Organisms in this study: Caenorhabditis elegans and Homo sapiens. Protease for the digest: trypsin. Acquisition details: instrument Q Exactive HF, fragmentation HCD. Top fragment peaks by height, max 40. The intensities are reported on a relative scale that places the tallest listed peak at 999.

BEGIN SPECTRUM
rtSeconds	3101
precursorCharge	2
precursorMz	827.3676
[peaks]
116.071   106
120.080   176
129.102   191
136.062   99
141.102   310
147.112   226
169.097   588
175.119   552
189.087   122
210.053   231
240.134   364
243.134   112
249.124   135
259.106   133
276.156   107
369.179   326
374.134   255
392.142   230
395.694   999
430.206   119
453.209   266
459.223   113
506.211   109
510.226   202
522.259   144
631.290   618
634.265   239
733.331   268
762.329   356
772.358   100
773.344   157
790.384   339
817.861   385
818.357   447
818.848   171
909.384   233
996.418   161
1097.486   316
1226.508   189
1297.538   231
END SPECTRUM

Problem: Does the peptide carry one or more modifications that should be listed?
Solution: The answer is no.

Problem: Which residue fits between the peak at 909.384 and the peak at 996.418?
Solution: A gap of 87.034 fits serine (S), residue mass 87.032.

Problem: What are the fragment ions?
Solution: 147.112: y1 +K; 276.156: y2 +E; 506.211: y4 +DD; 634.265: y5 +Q; 762.329: y7 +GA; 909.384: y8 +F; 996.418: y9 +S; 1097.486: y10 +T; 1226.508: y11 +E; 1297.538: y12 +A; 733.331: y14++ +PA; 189.087: b2 +ST; 129.102: y1-H2O; 818.357: p-H2O++; 818.848: p-NH3++; 240.134: PAA internal; 369.179: PAAE internal; 120.080: immonium F

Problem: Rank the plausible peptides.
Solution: STPAAETSFGAQDDEK - 99%

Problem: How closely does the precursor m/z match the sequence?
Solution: Computed m/z 827.3656, giving +2.5 ppm error.

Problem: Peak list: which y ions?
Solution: y1, y2, y4, y5, y7, y8, y9, y10, y11, y12 and y14.